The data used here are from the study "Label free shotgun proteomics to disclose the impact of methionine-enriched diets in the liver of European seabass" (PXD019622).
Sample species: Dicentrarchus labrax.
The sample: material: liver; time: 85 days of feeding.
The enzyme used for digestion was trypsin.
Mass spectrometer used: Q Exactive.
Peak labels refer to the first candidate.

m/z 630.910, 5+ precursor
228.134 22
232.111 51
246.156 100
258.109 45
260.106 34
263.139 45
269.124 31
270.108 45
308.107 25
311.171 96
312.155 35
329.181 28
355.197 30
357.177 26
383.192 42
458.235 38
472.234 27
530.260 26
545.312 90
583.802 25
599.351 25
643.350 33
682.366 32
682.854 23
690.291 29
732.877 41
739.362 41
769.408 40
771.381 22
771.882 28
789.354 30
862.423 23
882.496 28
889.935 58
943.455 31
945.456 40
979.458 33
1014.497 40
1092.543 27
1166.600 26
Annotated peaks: 545.312 (y5), 682.366 (y6 +H), 979.458 (y8 +C[Carbamidomethyl]H), 1092.543 (y9 +L), 732.877 (y13++), 889.935 (y17++), 258.109 (b3 +EAG), 357.177 (b4 +V), 739.362 (b8), 329.181 (a4), 228.134 (int. AGV), 270.108 (int. PDG), 312.155 (int. VPD), 383.192 (int. PDGL), 530.260 (int. PDGLF), 690.291 (int. PDGLFC[Carbamidomethyl])
First choice: EAGVPDGLFC[Carbamidomethyl]VVQGGAETGTLLC[Carbamidomethyl]HHPMVAK, probability 90%
Mods: carbamidomethylation on C10 and carbamidomethylation on C23 | Molecular formula: C136H216N38O42S3 | Calculated mass: 3149.5096 Da | Matched intensity: 41% | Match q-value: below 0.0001 | From protein: Aldehyde dehydrogenase 9 family, member A1a, tandem duplicate 2 (LOC127350611, A0A8P4JYZ5) | Protein positions: 250-279 | Taxon: Dicentrarchus labrax